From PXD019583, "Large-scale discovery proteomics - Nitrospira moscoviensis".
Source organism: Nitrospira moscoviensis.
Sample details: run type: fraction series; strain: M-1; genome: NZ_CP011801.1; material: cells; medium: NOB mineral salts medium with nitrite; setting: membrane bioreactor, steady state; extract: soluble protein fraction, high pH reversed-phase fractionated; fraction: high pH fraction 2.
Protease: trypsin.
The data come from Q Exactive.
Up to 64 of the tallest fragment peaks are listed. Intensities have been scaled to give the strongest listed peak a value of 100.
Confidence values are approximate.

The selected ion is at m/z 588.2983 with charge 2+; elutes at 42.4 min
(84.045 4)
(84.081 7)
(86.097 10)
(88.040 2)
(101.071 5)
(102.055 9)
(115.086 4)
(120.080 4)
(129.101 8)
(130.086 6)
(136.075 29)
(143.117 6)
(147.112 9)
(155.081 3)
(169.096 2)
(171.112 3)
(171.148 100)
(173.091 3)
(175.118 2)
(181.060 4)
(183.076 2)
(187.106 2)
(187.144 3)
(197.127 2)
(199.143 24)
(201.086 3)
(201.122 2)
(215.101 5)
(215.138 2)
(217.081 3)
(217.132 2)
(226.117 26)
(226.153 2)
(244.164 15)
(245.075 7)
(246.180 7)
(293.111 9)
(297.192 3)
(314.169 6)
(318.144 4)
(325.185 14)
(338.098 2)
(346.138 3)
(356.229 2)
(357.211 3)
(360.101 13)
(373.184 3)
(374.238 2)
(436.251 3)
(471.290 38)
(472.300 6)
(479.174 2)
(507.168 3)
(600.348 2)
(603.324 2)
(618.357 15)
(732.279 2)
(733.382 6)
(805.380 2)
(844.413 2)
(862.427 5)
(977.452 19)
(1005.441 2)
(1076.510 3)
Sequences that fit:
#1 VVDEDFPQVK (99%)
Molecular formula: C53H82N12O18 | Mass error: -4.2 ppm | Explained intensity: 72% | Cleavages seen: 9 of 9 | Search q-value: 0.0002 | Protein: TRAM domain-containing protein (NITMOv2_3471, A0A0K2GFY0) | Location: 206-215 | Residues the ladder does not order: none
Ion assignments:
(84.045 4) <immonium E-H2O>
(84.081 7) <immonium K-NH3>
(86.097 10) <?>
(88.040 2) <immonium D>
(101.071 5) <immonium Q>
(102.055 9) <immonium E>
(115.086 4) <?>
(120.080 4) <immonium F>
(129.101 8) <y1-H2O>
(130.086 6) <y1-NH3>
(136.075 29) <?>
(143.117 6) <?>
(147.112 9) <y1>
(155.081 3) <?>
(169.096 2) <?>
(171.112 3) <?>
(171.148 100) <a2>
(173.091 3) <?>
(175.118 2) <?>
(181.060 4) <?>
(183.076 2) <?>
(187.106 2) <internal VD-CO>
(187.144 3) <?>
(197.127 2) <?>
(199.143 24) <b2>
(201.086 3) <?>
(201.122 2) <?>
(215.101 5) <internal VD>
(215.138 2) <?>
(217.081 3) <internal DE-CO>
(217.132 2) <?>
(226.117 26) <internal PQ>
(226.153 2) <?>
(244.164 15) <?>
(245.075 7) <internal DE>
(246.180 7) <y2>
(293.111 9) <?>
(297.192 3) <?>
(314.169 6) <b3>
(318.144 4) <?>
(325.185 14) <internal PQV>
(338.098 2) <?>
(346.138 3) <?>
(356.229 2) <y3-H2O>
(357.211 3) <y3-NH3>
(360.101 13) <internal DED>
(373.184 3) <internal FPQ>
(374.238 2) <y3>
(436.251 3) <?>
(471.290 38) <y4>
(472.300 6) <?>
(479.174 2) <?>
(507.168 3) <internal DEDF>
(600.348 2) <?>
(603.324 2) <?>
(618.357 15) <y5>
(732.279 2) <?>
(733.382 6) <y6>
(805.380 2) <?>
(844.413 2) <y7-H2O>
(862.427 5) <y7>
(977.452 19) <y8>
(1005.441 2) <?>
(1076.510 3) <y9>